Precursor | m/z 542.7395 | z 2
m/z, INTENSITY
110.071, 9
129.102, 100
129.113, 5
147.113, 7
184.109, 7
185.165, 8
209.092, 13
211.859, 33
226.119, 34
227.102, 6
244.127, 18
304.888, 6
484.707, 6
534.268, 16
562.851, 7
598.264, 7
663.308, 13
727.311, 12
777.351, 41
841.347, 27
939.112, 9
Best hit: DKNEEM[+15.9949]FR
P(correct): 0.90
Modifications: oxidation on M6
Calculated monoisotopic mass: 1083.4655 Da
Intensity explained: 47%
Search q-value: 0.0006
From protein: Leucine dehydrogenase (yqiT, P54531)
Taxon: Bacillus subtilis
Precursor neutral mass: 1083.464 Da
Annotation:
* 129.11 = R immonium
* 226.12 = b2-H2O
* 227.10 = b2-NH3
* 244.13 = b2
* 534.27 = y4-CH4SO
* 598.26 = y4
* 663.31 = y5-CH4SO
* 727.31 = y5
* 777.35 = y6-CH4SO
* 841.35 = y6

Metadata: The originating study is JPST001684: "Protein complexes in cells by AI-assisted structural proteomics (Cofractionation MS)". The sample analysed here came from Bacillus subtilis subsp. subtilis str. 168. Sample details: strain: 168. Enzymatic digestion was performed using trypsin. Instrument of acquisition: Q Exactive.